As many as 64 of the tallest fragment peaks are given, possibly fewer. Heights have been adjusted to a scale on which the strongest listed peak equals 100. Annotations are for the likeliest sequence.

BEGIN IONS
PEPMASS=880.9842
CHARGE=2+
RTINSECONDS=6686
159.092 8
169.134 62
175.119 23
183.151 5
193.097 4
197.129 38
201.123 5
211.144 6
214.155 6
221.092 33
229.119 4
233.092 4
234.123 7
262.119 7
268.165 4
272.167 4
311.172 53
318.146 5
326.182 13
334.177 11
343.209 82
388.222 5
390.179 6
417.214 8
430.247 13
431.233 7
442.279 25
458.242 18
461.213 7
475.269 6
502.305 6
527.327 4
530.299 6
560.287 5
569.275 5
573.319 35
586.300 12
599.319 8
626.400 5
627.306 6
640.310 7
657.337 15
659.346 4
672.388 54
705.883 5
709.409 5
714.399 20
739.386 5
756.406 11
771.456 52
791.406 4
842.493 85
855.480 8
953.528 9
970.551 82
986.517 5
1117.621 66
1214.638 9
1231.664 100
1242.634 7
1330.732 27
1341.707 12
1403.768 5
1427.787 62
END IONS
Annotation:
169.134 int PV-CO
175.119 y1
183.151 int LP-CO
193.097 a2
197.129 int PV
211.144 int LP
221.092 b2
234.123 int NF-CO
262.119 int NF
268.165 int GLP
311.172 int PVN
326.182 y3-NH3
334.177 b3
343.209 y3
390.179 int NFQ
431.233 b4
442.279 y4
458.242 int PVNF
461.213 int NFQA
502.305 a5
530.299 b5
573.319 y5
586.300 int PVNFQ
657.337 int PVNFQA
672.388 y6
705.883 y13-NH3++
714.399 y13++
771.456 y7
791.406 b7
842.493 y8
953.528 y9-NH3
970.551 y9
1117.621 y10
1214.638 y11-NH3
1231.664 y11
1330.732 y12
1427.787 y13
Likeliest peptide: YGLPVNFQAVVMVPAR (high)
Mods: none
Elemental formula: C82H129N21O20S
Intensity explained: 86%
Cleavages seen: 13 of 15
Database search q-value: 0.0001
Source protein: V-type proton ATPase subunit C (692828, Q2F673)
Measured neutral mass: 1759.954 Da

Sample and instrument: Species: Bombyx mori. Experimental condition: material: whole animal; time: egg, freshly laid (white); stage: egg. The protease here was trypsin. Fragmentation by HCD; spectra measured on Orbitrap Exploris 480.